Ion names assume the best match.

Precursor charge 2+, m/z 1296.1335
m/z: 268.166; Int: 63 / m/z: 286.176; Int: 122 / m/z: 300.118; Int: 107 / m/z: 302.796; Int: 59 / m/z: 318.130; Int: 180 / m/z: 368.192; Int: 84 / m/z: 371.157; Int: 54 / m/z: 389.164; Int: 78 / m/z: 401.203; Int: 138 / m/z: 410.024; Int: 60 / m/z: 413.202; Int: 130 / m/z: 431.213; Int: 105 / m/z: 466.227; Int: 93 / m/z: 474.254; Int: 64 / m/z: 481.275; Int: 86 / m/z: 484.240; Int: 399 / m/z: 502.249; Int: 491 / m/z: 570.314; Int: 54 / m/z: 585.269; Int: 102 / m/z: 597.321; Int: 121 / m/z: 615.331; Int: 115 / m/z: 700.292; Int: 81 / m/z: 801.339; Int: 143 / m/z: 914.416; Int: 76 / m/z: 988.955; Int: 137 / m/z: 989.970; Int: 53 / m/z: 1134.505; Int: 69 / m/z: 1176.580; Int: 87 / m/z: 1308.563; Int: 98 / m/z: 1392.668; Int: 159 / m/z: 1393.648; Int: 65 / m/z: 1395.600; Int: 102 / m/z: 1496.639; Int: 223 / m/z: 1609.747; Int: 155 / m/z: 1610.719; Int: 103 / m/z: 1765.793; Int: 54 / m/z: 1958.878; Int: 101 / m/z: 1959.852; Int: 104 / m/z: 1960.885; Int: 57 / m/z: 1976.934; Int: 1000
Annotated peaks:
  268.17 TIA-18 internal
  286.18 TIA internal
  300.12 b3-18
  318.13 b3
  368.19 PNGV internal
  401.20 DTIA internal
  413.20 b4-18
  431.21 b4
  474.25 a5
  481.28 PNGVI internal
  484.24 b5-18
  502.25 b5
  585.27 y5
  597.32 b6-18
  615.33 b6
  700.29 y6
  801.34 y7
  914.42 y8
  988.96 y19(2+)
  1134.51 y10
  1308.56 y12
  1395.60 y13
  1496.64 y14
  1609.75 y15
  1765.79 y17
  1958.88 y19-18
  1959.85 y19-17
  1976.93 y19
ID: TDTIAIPNGVITSSSGYITN(deam)GYMSK
Assignment confidence: very high, 98%
Mods: deamidation on N20
Elemental formula: C112H179N27O41S
Calculated monoisotopic mass: 2590.2472 Da
Mass error: +2.0 ppm
Intensity explained: 83%
Bond coverage: 14 of 24
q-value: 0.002
Neutral mass: 2590.252 Da

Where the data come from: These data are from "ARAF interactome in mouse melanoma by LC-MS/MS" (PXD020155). Species sampled: Mus musculus. Recorded for this sample: strain: NRAS-mutated mouse melanoma cells; material: cultured melanoma cells; medium: HAM F-12 with 10% fetal bovine serum; extract: anti-ARAF immunoprecipitation, on-bead tryptic digest. The protease used was trypsin. The peptide ions were fragmented by HCD; the mass spectrometer was Q Exactive HF-X.